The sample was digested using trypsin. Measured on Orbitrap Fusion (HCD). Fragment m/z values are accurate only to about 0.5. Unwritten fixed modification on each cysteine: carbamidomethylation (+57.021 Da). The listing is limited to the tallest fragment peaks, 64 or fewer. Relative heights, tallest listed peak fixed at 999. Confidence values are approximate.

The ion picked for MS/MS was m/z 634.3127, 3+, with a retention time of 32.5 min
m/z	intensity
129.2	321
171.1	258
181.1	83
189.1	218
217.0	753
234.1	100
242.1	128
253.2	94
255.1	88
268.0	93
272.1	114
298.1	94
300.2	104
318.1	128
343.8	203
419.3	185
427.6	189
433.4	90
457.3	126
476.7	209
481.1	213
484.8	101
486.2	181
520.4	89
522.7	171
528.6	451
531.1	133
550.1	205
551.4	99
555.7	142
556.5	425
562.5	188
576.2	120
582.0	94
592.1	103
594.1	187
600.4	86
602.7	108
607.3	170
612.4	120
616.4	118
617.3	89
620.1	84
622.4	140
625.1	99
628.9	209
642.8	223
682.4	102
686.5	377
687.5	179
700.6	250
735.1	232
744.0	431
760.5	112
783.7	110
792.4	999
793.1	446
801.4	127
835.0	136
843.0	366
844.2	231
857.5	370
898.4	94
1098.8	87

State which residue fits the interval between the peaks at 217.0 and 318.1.
Between the peaks lies a gap of 101.1, matching threonine (T), for which the residue mass is 101.0.

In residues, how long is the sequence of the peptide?
Length: 19 residues.

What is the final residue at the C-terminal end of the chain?
That is lysine (K).

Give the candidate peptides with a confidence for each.
TDTPSDADLKGNPGIGQSK
Confidence: firm, 99%

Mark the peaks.
y1-18 (129.2) | a2 (189.1) | b2 (217.0) | y2 (234.1) | b3 (318.1) | y7^2 (343.8) | y4 (419.3) | y16^3 (528.6) | y11^2 (550.1) | b11^2 (551.4) | y17^3 (562.5) | y12^2 (607.3) | y13^2 (642.8) | y7 (686.5) | y7+i (687.5) | y14^2 (700.6) | y15^2 (744.0) | y16^2 (792.4) | y17^2 (843.0) | y9 (857.5) | y11 (1098.8)

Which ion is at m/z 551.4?
Peak m/z 551.4 -> b11^2: the first 11 residues (TDTPSDADLKG), charge 2+.